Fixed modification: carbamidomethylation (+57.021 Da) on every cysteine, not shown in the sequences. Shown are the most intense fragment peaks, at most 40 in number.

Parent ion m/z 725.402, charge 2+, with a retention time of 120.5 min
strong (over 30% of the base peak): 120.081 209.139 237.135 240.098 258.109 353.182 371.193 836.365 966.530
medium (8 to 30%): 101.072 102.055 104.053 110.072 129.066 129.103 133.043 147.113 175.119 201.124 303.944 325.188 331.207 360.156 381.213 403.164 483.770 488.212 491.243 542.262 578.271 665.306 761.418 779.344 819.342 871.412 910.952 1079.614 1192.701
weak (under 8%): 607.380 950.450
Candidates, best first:
#1 EQLLPFDLSIFK, probability 0.90
Chemical formula: C70H108N14O19
Share of listed intensity explained: 51%
Bond coverage: 5 of 11
Taxon: Mus musculus
Neutral mass: 1448.789 Da
Annotated peaks: imm Q (101.072); a1 (102.055); imm F (120.081); y1-H2O (129.103); y1 (147.113); int(LS) (201.124); b2-H2O (240.098); b2 (258.109); b3-H2O (353.182); int(PFD) (360.156); b3 (371.193); y8++ (483.770); y5 (607.380); y8 (966.530); y9 (1079.614); y10 (1192.701)

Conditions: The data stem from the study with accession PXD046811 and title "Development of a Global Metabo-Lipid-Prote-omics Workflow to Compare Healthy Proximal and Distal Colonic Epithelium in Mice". The sample derives from Mus musculus. Proximal and distal colonic epithelium of healthy wild-type mice were compared using a combined metabolomics, lipidomics and proteomics workflow. Each colon region was sampled from four mice in three biopsies each. The proteomics data are label-free. MTBE/MeOH/NH4Cl extraction; protein pellet lysed in urea, reduced, alkylated, trypsin digested, C18 desalted; nanoLC Q Exactive HF-X, DDA, positive mode. Cleavage enzyme: trypsin. Mass spectrometer: Q Exactive HF-X. Fragmentation method: HCD.